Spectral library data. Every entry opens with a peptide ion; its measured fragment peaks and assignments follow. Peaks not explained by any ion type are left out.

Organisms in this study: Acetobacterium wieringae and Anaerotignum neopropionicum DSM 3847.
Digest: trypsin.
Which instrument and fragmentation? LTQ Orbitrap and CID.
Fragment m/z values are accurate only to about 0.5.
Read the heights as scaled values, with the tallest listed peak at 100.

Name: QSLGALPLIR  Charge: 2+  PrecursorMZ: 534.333
329.37	3	b3
369.21	4	b4-NH3
401.23	3	y3
440.17	12	b5-NH3
498.44	15	y4
499.24	3	y4 M+1
525.40	100	parent-H2O++
611.48	11	y5
739.56	7	y7
852.61	5	y8
876.60	2	b9-NH3
Probability correct: 99%

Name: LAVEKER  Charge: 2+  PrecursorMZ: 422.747
175.24	12	y1
185.07	16	b2
304.22	18	y2
330.75	100	y5++
366.22	71	y6++
413.24	29	b4
413.96	16	parent-H2O++
432.46	40	y3
561.52	48	y4
660.45	86	y5
661.64	3	y5 M+1
670.45	8	b6
731.48	22	y6
Probability correct: 99%

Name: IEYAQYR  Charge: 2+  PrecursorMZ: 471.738
215.08	14	a2
242.96	21	b2
338.44	4	y2
350.66	3	y5++
406.19	2	b3
448.37	3	y3-H2O
462.84	11	parent-H2O++
466.09	3	y3
537.38	12	y4
700.33	100	y5
701.20	2	y5 M+1
829.54	3	y6
Probability correct: 99%

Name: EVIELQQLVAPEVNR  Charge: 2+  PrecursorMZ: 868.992
289.27	3	y2
388.26	2	y3
584.16	2	b5
614.36	100	y5
615.38	10	y5 M+1
668.46	4	y6-NH3
685.46	77	y6
686.51	14	y6 M+1
712.29	5	b6
784.42	15	y7
785.51	2	y7 M+1
897.68	4	y8
935.42	5	b8-H2O
953.51	12	b8
1052.75	31	b9
1053.62	5	b9 M+1
1105.71	4	b10-H2O
1123.42	66	b10
1124.47	19	b10 M+1
1153.60	3	y10
Probability correct: 90%

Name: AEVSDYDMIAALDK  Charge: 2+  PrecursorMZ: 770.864
262.04	9	y2
300.11	5	b3
372.25	5	y7-H2O++
375.19	10	y3
381.12	4	y7++
630.50	9	y6
670.85	20	y12++
752.37	100	a7
761.41	10	y7
893.38	6	b8-H2O
911.39	37	b8
1024.64	4	b9
1241.34	26	y11
1340.45	10	y12
Probability correct: 99%